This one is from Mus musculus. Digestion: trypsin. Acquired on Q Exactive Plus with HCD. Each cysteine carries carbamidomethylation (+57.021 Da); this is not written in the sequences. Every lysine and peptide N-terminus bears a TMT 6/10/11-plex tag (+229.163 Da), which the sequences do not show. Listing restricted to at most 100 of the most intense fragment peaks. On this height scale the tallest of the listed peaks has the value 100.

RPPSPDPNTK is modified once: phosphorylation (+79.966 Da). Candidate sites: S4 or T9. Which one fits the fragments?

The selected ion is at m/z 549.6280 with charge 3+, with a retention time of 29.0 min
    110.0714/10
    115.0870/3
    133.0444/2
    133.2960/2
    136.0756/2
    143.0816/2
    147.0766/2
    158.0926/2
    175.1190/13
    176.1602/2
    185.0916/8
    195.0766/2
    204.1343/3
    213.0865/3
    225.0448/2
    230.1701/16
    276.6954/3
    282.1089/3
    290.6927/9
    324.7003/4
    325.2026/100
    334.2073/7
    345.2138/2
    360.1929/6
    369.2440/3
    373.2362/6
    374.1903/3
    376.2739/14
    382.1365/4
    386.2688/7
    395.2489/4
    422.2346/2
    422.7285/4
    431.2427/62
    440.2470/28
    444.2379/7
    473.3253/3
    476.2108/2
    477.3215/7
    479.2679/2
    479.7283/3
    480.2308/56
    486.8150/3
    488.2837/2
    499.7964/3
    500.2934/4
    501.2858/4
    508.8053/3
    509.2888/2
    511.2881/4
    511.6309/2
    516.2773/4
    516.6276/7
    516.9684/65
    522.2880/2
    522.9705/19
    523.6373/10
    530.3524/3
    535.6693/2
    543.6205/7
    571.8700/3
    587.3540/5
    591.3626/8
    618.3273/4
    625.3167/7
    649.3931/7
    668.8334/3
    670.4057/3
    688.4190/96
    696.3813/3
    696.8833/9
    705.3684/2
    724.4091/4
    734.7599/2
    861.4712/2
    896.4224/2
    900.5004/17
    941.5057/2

The site is S4, that is, RPPS(ph)PDPNTK. b6^2 at 480.2308, y4 at 688.4190 and y6 at 900.5004 will fit S4 but will not fit T9.

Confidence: very high
Peak assignments: 185.0916: PD-CO internal, 213.0865: PD internal, 230.1701: tag ion, 290.6927: b3^2, 325.2026: b4-H3PO4^2, 374.1903: b4^2, 376.2739: y1, 386.2688: b1, 431.2427: b6-H3PO4^2, 477.3215: y2, 480.2308: b6^2, 516.9684: precursor-H3PO4^3, 543.6205: precursor-H2O^3, 591.3626: y3, 649.3931: b4-H3PO4, 670.4057: y4-H2O, 688.4190: y4, 861.4712: b6-H3PO4, 900.5004: y6